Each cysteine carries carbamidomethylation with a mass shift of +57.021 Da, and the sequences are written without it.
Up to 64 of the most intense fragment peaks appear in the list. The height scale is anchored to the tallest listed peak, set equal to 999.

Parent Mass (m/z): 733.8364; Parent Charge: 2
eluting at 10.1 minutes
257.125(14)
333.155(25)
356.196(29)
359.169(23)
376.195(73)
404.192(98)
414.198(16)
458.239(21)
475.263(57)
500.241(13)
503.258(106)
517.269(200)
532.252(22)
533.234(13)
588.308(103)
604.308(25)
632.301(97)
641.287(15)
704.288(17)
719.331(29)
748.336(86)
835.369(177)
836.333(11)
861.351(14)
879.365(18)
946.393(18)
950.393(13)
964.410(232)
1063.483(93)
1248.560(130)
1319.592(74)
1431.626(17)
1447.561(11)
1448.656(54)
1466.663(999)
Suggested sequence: FAGGAVESCAPASSR
Confidence in the match: almost certain, 99%
Mods: only the fixed ones; Formula: C60H95N19O22S; Monoisotopic mass: 1465.6620 Da; Bonds covered: 9 of 14; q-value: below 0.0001; Protein match: Pre-heme d1 synthase (Amuc_0791, B2UQ90)
What each peak is:
257.125(14) = internal-AGGA
333.155(25) = b4
356.196(29) = ?
359.169(23) = ?
376.195(73) = a5
404.192(98) = b5
414.198(16) = ?
458.239(21) = ?
475.263(57) = a6
500.241(13) = y5-NH3
503.258(106) = b6
517.269(200) = y5
532.252(22) = ?
533.234(13) = ?
588.308(103) = y6
604.308(25) = a7
632.301(97) = b7
641.287(15) = ?
704.288(17) = ?
719.331(29) = b8
748.336(86) = y7
835.369(177) = y8
836.333(11) = ?
861.351(14) = b9-H2O
879.365(18) = b9
946.393(18) = y9-H2O
950.393(13) = b10
964.410(232) = y9
1063.483(93) = y10
1248.560(130) = y13
1319.592(74) = y14
1431.626(17) = ?
1447.561(11) = ?
1448.656(54) = ?
1466.663(999) = prec

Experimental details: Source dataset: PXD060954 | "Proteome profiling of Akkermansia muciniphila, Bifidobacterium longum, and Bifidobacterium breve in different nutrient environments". The sample is from Akkermansia muciniphila ATCC BAA-835. Sample details: strain: ATCC BAA-835; treatment: monoculture; medium: BHI base medium; material: cell pellet; time: 24 h. Proteolysis was carried out with trypsin. Mass spectrometer used: timsTOF Pro.